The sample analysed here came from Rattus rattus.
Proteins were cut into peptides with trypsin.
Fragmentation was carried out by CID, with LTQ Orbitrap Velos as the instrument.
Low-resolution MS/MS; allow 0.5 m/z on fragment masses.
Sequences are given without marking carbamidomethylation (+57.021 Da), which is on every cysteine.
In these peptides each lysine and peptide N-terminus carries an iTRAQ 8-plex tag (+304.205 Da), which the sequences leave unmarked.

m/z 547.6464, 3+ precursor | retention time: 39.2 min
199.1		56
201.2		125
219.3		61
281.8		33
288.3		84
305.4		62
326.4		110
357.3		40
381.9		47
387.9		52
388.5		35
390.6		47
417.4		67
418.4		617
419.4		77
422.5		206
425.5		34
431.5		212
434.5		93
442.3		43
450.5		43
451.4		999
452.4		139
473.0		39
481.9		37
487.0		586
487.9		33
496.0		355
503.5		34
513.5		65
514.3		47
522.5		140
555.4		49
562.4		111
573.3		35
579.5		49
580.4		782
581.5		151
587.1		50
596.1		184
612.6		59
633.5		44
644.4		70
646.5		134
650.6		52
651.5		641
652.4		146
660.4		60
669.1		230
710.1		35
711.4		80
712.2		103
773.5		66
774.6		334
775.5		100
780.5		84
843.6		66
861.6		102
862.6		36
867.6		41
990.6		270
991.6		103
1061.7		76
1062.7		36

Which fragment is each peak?
451.4 y1 +K
580.4 y2 +E
651.5 y3 +A
326.4 y3++
780.5 y4 +E
867.6 y5 +S
434.5 y5++
612.6 y8++ +LDQ
418.4 b1 +I
646.5 b3 +LD
774.6 b4 +Q
387.9 b4++
861.6 b5 +S
431.5 b5++
990.6 b6 +E
496.0 b6++
1061.7 b7 +A
596.1 b8++ +E
562.4 y2-H2O
633.5 y3-H2O
513.5 b2-H2O
843.6 b5-H2O
422.5 b5-H2O++
487.0 b6-H2O++
522.5 b7-H2O++
503.5 a2
419.4 b1 13C
452.4 y1 13C
581.5 y2 13C
652.4 y3 13C
775.5 b4 13C
862.6 b5 13C
991.6 b6 13C
1062.7 b7 13C

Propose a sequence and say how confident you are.
ILDQSEAEK
Estimated probability: 99%

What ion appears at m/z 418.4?
The peak at m/z 418.4 is assigned to b1, which represents the first residue (I), charge 1+.

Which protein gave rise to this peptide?
Major vault protein (Mvp, Q62667, Rattus norvegicus), residues 693 to 701.